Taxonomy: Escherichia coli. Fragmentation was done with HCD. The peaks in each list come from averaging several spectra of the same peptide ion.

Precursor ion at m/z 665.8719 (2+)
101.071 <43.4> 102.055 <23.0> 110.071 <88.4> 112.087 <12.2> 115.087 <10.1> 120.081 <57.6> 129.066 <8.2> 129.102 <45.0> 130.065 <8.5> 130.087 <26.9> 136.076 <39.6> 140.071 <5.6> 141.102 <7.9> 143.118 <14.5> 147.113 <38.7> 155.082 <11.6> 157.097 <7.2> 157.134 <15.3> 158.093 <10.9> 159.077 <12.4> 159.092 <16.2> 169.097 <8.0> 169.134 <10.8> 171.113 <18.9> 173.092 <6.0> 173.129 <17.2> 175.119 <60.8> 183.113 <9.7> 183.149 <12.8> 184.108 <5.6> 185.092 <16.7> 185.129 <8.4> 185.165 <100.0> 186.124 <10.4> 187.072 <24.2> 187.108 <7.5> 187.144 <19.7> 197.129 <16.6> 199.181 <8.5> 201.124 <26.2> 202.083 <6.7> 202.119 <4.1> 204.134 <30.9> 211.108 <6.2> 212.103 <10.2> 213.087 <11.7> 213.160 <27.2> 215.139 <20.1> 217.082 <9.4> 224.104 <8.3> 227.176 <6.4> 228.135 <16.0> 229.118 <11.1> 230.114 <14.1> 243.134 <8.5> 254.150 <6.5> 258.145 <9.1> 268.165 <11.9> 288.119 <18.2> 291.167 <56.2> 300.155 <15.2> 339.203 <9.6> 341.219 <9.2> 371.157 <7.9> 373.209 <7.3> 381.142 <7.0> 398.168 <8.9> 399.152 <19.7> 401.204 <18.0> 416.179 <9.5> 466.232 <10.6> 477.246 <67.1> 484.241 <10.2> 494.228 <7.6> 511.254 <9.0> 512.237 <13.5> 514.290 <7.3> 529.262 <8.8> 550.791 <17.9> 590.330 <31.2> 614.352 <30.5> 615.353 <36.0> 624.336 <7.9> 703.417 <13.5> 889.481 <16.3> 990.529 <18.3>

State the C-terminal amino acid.
Lysine, symbol K.

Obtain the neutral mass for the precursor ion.
M = (m/z − 1.00728) × 2 = 1329.729 Da.

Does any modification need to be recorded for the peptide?
No, none.

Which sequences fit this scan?
LVQTGEIIWSGK
Est. probability: 99%

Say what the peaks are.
{"imm. Q": 101.07, "imm. E": 102.06, "y1-H2O": 129.10, "y1-NH3": 130.09, "y1": 147.11, "imm. W": 159.09, "a2": 185.17, "y2-H2O": 186.12, "y2-NH3": 187.11, "y2": 204.13, "b2": 213.16, "TGE internal": 288.12, "y3": 291.17, "GEI internal": 300.16, "b3": 341.22, "TGEI internal": 401.20, "QTGE internal": 416.18, "y4": 477.25, "y10-H2O^2": 550.79, "y5": 590.33, "y6": 703.42, "y8": 889.48, "y9": 990.53}

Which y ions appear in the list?
y1, y2, y3, y4, y5, y6, y8 and y9.